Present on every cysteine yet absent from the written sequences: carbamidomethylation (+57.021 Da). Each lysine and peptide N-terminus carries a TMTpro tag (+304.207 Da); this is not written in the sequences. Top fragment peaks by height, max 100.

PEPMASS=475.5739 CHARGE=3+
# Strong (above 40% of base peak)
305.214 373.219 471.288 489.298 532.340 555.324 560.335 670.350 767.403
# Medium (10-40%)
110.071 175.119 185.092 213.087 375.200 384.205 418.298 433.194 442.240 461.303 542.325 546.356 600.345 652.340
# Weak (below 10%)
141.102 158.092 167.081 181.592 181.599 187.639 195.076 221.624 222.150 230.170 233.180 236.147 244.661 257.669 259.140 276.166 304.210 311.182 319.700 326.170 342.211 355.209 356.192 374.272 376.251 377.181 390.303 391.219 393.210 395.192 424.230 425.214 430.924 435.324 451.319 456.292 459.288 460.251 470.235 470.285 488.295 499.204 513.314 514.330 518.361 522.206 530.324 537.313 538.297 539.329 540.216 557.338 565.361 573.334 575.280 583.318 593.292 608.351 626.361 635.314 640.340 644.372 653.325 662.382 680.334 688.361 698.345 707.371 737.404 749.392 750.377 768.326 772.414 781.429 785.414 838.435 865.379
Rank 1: PSAPDLS[Phospho]PTR (99%)
Mods: phosphorylation on S7
Chemical formula: C52[13C]7H99N14[15N]2O22P
Calculated monoisotopic mass: 1423.7033 Da
Mass error: -2.4 ppm
Intensity explained: 71%
Bonds covered: 8 of 9
Matched peaks: 158.092 [y1-17], 175.119 [y1], 185.092 [internal PD-28], 213.087 [internal PD], 221.624 [y4-98^2], 259.140 [y2-17], 276.166 [y2], 305.214 [tag ion], 326.170 [internal PDL], 355.209 [y3-18], 356.192 [y3-17], 373.219 [y3], 374.272 [a1], 384.205 [y7-98^2], 433.194 [y7^2], 442.240 [y4-98], 461.303 [a2], 471.288 [b2-18], 489.298 [b2], 522.206 [y4-18], 532.340 [a3], 540.216 [y4], 542.325 [b3-18], 555.324 [y5-98], 560.335 [b3], 670.350 [y6-98], 767.403 [y7-98], 768.326 [y6], 772.414 [b5], 838.435 [y8-98], 865.379 [y7]

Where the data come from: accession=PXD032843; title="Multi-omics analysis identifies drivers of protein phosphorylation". The sample was sourced from Mus musculus. Sample conditions: strain: Collaborative Cross strains (mixed in multiplex); material: heart; treatment: fasted 6 hours; extract: Fe-NTA phosphopeptide enrichment; multiplexed samples: male and female mice of 58 Collaborative Cross strains plus pooled reference. The protein sample was treated with trypsin for digestion. Precursors were fragmented using HCD.